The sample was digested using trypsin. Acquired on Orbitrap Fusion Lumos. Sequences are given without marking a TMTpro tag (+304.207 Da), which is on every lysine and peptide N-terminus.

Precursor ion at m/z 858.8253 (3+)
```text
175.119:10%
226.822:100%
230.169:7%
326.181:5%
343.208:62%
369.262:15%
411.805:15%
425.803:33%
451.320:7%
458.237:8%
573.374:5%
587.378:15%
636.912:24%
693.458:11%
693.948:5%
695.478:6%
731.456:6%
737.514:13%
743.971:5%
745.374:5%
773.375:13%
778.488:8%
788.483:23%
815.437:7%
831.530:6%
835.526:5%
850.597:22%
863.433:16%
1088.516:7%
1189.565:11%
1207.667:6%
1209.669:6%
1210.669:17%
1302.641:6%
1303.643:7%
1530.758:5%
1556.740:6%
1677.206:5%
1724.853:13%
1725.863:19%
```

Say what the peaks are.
[(175.119, "y1"), (326.181, "y3-NH3"), (343.208, "y3"), (369.262, "b1^2"), (425.803, "b2^2"), (458.237, "y4"), (587.378, "b5^2"), (636.912, "b6^2"), (693.458, "b7^2"), (737.514, "b1"), (743.971, "b8^2"), (773.375, "y7"), (778.488, "b9-H2O^2"), (835.526, "b10-NH3^2"), (850.597, "b2"), (1088.516, "y10"), (1189.565, "y11"), (1302.641, "y12"), (1303.643, "y12 isotope"), (1530.758, "y14"), (1724.853, "y16"), (1725.863, "y16 isotope")]

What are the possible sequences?
KIPPEVLTSLN(+0.98)SIDDPAR
Estimated confidence: 98%

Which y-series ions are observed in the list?
y1, y3, y4, y7, y10, y11, y12, y14 and y16.